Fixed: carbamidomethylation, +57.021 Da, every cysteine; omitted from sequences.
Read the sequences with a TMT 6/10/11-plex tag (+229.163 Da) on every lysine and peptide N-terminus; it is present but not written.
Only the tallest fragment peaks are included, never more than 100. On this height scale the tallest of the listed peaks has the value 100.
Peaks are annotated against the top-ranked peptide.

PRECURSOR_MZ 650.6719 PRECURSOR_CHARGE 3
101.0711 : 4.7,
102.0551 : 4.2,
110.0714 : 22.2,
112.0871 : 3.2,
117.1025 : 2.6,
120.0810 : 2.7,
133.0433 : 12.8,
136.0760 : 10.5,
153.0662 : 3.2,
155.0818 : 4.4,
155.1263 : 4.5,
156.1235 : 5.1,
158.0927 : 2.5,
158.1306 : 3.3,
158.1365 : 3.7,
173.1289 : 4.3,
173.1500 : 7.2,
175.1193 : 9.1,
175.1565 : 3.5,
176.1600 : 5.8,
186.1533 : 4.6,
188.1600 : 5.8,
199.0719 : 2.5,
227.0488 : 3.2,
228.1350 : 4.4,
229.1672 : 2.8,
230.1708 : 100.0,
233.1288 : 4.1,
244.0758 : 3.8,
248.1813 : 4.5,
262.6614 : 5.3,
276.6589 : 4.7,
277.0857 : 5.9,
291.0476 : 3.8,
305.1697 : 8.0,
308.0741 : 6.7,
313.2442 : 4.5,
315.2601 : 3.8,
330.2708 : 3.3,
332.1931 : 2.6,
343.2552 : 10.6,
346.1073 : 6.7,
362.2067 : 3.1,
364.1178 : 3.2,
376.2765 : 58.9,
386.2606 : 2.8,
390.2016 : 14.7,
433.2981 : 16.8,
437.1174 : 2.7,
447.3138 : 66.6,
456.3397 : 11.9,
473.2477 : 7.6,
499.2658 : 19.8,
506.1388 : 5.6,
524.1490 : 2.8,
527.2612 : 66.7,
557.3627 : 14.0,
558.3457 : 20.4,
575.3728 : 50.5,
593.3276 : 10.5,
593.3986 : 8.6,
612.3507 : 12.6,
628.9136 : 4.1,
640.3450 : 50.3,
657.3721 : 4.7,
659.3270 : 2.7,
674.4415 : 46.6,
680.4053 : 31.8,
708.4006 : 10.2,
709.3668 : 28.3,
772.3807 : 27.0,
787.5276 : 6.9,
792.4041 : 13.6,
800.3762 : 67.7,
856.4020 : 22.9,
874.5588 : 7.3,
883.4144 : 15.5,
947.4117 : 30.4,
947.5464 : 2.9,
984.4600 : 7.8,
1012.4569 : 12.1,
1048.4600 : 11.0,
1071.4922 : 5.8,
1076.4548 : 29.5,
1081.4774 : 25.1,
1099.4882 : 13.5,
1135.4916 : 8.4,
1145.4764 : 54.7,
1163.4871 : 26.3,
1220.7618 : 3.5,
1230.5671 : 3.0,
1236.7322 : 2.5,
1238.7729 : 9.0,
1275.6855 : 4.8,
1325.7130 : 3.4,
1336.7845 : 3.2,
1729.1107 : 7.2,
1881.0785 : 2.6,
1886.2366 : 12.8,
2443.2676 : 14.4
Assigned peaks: y1 +K = 376.28; y2 +A = 447.31; y3 +Q = 575.37; y4 +V = 674.44; y5 +I = 787.53; y6 +S = 874.56; b1 +C = 390.20; b2 +H = 527.26; b3 +L = 640.35; b4 +C = 800.38; b5 +M(+15.99) = 947.41; b6 +E = 1076.45; b7 +S = 1163.49; y3-H2O = 557.36; y3-NH3 = 558.35; b5-CH4SO = 883.41; b6-CH4SO = 1012.46; b7-CH4SO = 1099.49; b7-H2O = 1145.48; a1 = 362.21; a2 = 499.27; a3 = 612.35; a4 = 772.38; a6 = 1048.46; a7 = 1135.49; int VQ = 228.14; int M(+15.99)E = 277.09; int CM(+15.99) = 308.07; int M(+15.99)ES-H2O = 346.11; int M(+15.99)ES = 364.12; int CM(+15.99)E = 437.12; int CM(+15.99)ES = 524.15; Imm-Q = 101.07; Imm-E = 102.06; Imm-H = 110.07; Imm-C(cam) = 133.04; intact tag = 230.17
Hits:
1) CHLCM(+15.99)ESIVQAK - confident, 99%
Calculated monoisotopic mass: 1948.9939 Da
Backbone bonds with an ion: 11 of 11
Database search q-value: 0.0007
Taxon: Homo sapiens
Neutral mass: 1948.994 Da
Order not fixed by the main ion series: none

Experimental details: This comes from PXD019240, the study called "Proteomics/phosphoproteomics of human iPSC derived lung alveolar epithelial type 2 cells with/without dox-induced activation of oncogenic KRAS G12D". Sample from Homo sapiens. The sample: strain: iPSC line with NKX2-1 GFP and SFTPC tdTomato reporters; material: iPSC-derived alveolar epithelial type 2 cells; genotype: doxycycline-inducible KRAS G12D in AAVS1; extract: whole proteome; tmt mix: doxycycline vs vehicle. Proteins were cut into peptides with trypsin. Run on Q Exactive HF-X. Charge deconvolution was applied to those fragments whose charge was readable.